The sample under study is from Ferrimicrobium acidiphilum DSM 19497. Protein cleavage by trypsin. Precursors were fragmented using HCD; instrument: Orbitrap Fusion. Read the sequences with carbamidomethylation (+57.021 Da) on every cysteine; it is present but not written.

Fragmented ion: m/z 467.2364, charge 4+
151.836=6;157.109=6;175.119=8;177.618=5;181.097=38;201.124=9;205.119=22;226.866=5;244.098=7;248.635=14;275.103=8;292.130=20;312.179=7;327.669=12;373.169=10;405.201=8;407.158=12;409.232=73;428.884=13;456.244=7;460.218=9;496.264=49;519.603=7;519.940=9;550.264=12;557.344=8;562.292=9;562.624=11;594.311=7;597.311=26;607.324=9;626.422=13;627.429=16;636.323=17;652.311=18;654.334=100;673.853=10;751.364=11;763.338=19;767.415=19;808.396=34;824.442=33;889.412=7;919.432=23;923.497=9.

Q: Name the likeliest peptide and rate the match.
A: YQDIGHTQVGLGTSPHR, 0.99

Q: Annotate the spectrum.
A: 157.109 -> y1-H2O | 175.119 -> y1 | 205.119 -> y3++ | 248.635 -> y4++ | 275.103 -> b2-NH3 | 292.130 -> b2 | 312.179 -> y2 | 327.669 -> y6++ | 407.158 -> b3 | 409.232 -> y3 | 496.264 -> y4 | 550.264 -> b10++ | 597.311 -> y5 | 636.323 -> y6-H2O | 654.334 -> y6 | 673.853 -> y13++ | 767.415 -> y7 | 824.442 -> y8 | 923.497 -> y9

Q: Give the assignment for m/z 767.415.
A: m/z 767.415 is y7: the last 7 residues (LGTSPHR), charge 1+.

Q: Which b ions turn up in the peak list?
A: b2, b3 and b10.

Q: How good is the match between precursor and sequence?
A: Referenced to the computed m/z of 467.2368, the error is -0.8 ppm.

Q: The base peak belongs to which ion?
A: That's y6 at m/z 654.334, in other words the last 6 residues (GTSPHR), charge 1+.